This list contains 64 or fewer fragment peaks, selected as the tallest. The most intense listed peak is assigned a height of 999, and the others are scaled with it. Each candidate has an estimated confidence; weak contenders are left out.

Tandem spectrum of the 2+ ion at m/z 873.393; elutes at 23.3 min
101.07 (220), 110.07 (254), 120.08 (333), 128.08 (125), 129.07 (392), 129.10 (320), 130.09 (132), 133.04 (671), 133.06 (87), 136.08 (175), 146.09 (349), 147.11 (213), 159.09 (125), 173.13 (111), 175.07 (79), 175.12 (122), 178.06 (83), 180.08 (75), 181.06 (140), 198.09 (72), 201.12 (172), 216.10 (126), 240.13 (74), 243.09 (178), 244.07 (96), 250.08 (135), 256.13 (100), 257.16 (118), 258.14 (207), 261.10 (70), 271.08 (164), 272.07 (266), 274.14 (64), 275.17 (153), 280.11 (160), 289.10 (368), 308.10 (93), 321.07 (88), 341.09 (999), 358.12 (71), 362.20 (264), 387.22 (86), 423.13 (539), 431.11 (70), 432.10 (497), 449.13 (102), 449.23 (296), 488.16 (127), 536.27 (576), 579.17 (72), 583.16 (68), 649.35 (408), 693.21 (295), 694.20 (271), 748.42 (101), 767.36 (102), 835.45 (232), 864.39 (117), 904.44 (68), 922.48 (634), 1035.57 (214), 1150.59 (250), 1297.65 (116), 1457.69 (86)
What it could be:
#1 QC[+57.0215]C[+57.0215]FDISSVLSSSQK | 99%
Modified residues: carbamidomethylation on C2 and carbamidomethylation on C3; Molecular formula: C71H116N20O27S2; Calculated monoisotopic mass: 1744.7760 Da; Explained intensity: 72%; Source protein: NACHT, LRR and PYD domains-containing protein 3 (Nlrp3, Q8R4B8); Observed mass: 1744.771 Da; Specificity: one end was not made by the enzyme
Interpreted peaks: imm C(cam) = 133.04 | y(9) = 922.48 | y(5) = 536.27 | internal C[+57.0215]FD = 423.13 | b(3)-NH3 = 432.10 | y(6) = 649.35 | b(2) = 289.10 | imm F = 120.08 | y(1)-H2O = 129.10 | y(4) = 449.23 | b(5)-H2O = 693.21 | b(5)-NH3 = 694.20 | b(2)-NH3 = 272.07 | y(3) = 362.20 | y(11) = 1150.59 | y(8) = 835.45 | a(1) = 101.07 | y(10) = 1035.57 | y(1) = 147.11 | y(2)-NH3 = 258.14 | internal IS = 201.12 | b(2)-H2O = 271.08 | internal C[+57.0215]F-CO = 280.11 | y(2) = 275.17 | y(1)-NH3 = 130.09 | internal SQ = 216.10 | y(2)-H2O = 257.16 | prec-H2O++ = 864.39 | y(12) = 1297.65 | internal IS-CO = 173.13 | b(3) = 449.13 | y(7) = 748.42 | internal SSV-H2O = 256.13 | internal C[+57.0215]F = 308.10 | internal C[+57.0215]C[+57.0215] = 321.07 | internal ISSV = 387.22 | y(13) = 1457.69 | internal SS = 175.07 | b(4)-NH3 = 579.17 | internal SQ-H2O = 198.09 | a(2) = 261.10 | b(3)-H2O = 431.11 | internal C[+57.0215]C[+57.0215]FD = 583.16 | internal SSV = 274.14

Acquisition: Sample species: Mus musculus. Enzyme used for proteolysis: trypsin. Fragment spectra were generated by HCD and measured on Q Exactive HF.